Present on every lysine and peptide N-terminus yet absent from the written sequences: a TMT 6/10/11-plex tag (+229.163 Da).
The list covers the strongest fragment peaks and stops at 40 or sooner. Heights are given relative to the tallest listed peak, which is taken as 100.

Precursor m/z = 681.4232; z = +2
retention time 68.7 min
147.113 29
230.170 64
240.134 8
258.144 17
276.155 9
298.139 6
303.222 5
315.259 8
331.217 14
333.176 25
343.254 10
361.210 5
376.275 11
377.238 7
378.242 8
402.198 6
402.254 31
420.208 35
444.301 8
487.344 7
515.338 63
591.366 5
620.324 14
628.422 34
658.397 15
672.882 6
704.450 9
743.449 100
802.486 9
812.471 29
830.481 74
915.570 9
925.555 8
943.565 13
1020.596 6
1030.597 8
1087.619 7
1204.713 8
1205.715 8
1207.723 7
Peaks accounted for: y1 +K at 376.275, y3 +NT at 591.366, y4 +L at 704.450, b1 +L at 343.254, b2 +T at 444.301, b4 +VD at 658.397, a1 at 315.259, whole tag at 230.170
Matches: {"LTVDLNTK": 0.90}
Elemental formula: C55[13C]8H110N12[15N]2O18
Error: -1.0 ppm
Matched intensity: 18%
Protein match: Myosin heavy chain 95F (jar, Q01989)
Neutral mass: 1360.832 Da

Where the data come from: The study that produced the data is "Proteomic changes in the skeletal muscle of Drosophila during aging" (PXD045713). The biological material was derived from Drosophila melanogaster. Sample conditions: run type: fraction series; strain: w1118; material: thorax (skeletal muscle), male; mixed conditions: age 1 week and 8 weeks; fraction: 1. Protease used: trypsin. Setup: Orbitrap Fusion, HCD.